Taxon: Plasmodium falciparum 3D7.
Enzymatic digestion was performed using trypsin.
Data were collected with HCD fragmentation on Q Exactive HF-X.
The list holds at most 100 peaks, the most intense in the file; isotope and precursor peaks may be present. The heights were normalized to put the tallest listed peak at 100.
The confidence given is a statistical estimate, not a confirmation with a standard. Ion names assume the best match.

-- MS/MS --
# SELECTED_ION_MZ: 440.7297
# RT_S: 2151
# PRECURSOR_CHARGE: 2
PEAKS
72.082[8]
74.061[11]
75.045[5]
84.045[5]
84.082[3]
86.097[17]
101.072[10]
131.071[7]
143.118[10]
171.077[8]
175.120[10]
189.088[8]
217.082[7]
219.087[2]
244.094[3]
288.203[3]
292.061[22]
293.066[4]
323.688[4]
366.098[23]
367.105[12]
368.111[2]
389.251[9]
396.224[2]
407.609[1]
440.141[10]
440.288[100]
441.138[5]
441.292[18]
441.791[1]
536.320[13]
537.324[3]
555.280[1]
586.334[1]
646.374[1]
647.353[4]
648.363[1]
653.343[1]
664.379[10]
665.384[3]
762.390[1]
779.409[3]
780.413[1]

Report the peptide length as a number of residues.
Peptide length = 7 residues.

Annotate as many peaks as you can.
a1 (74.061), Imm-Q-NH3 (84.045), Imm-L/I (86.097), Imm-Q (101.072), y1 (175.120), a2 (189.088), b2 (217.082), int(DQ) (244.094), y2 (288.203), y5-H2O²⁺ (323.688), y3 (389.251), y4 (536.320), y4 isotope (537.324), y5-H2O (646.374), y5-NH3 (647.353), y5 (664.379), y5 isotope (665.384), y6 (779.409), y6 isotope (780.413)

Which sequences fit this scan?
TDQFTIR (confidence 99%)

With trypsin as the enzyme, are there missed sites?
The peptide contains none.

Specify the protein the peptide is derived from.
40S ribosomal protein S24 (PF3D7_0519400, Q8I3R6), residues 2 to 8.